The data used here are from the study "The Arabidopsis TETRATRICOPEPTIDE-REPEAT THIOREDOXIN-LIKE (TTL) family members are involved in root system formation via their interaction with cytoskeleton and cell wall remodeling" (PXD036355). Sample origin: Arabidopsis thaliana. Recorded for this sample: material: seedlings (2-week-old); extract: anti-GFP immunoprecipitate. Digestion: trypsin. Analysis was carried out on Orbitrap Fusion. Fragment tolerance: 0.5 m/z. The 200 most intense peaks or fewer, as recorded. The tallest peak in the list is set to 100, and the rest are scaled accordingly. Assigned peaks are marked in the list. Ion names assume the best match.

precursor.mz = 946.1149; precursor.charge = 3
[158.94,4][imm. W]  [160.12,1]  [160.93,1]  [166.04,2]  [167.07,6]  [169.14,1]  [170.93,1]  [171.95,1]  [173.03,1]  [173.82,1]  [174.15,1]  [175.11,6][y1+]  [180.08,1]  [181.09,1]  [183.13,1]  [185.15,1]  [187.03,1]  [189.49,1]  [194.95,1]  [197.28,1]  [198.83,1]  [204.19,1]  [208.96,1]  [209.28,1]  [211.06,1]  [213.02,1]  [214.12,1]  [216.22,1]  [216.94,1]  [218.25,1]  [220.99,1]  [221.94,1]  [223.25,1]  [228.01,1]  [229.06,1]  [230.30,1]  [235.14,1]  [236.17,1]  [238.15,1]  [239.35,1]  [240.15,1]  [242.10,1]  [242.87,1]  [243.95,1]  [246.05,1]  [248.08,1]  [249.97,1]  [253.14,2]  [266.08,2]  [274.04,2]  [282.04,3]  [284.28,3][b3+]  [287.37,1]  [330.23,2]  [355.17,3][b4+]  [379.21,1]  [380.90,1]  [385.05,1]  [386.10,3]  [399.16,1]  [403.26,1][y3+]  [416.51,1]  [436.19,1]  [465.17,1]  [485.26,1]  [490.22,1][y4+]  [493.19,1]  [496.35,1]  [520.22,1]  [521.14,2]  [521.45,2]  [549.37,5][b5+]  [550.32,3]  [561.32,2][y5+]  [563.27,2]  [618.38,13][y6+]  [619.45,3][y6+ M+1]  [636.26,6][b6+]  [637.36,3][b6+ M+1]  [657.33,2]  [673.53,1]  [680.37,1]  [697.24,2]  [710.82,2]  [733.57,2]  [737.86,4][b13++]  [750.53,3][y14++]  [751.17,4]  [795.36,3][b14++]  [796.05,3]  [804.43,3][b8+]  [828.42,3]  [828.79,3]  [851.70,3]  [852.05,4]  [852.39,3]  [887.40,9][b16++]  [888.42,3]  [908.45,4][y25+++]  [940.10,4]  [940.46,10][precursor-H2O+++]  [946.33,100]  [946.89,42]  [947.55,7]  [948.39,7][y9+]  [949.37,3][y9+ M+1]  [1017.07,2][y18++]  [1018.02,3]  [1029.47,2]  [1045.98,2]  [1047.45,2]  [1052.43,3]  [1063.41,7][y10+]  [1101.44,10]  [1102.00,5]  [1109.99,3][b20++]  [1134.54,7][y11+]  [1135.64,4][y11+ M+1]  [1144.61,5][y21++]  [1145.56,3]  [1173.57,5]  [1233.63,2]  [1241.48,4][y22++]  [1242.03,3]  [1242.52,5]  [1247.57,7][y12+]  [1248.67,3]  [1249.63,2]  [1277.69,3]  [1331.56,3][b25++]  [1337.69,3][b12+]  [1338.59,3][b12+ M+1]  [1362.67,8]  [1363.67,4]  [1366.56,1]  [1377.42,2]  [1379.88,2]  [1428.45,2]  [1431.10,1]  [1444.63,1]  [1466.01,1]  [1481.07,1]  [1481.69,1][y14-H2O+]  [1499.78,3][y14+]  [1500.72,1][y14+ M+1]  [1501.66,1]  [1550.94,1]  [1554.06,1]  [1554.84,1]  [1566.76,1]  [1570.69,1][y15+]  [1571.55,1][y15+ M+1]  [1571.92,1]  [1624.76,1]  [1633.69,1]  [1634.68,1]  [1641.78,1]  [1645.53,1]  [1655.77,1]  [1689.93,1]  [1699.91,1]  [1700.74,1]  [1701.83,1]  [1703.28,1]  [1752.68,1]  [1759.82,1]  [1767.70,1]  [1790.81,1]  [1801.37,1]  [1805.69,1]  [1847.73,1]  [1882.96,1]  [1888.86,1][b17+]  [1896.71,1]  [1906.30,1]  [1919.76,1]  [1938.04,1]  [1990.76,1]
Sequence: IGIAH(+57.02)SPAWFEAHDLADSQDGASIDR
Chance of being right: 0.90
Chemical formula: C123H182N36O42 | Precursor error: +0.6 ppm | Share of listed intensity explained: 30% | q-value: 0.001 | Order taken from the database: G2-I3, P7-A8, W9-E11, S18-D20, I24-D25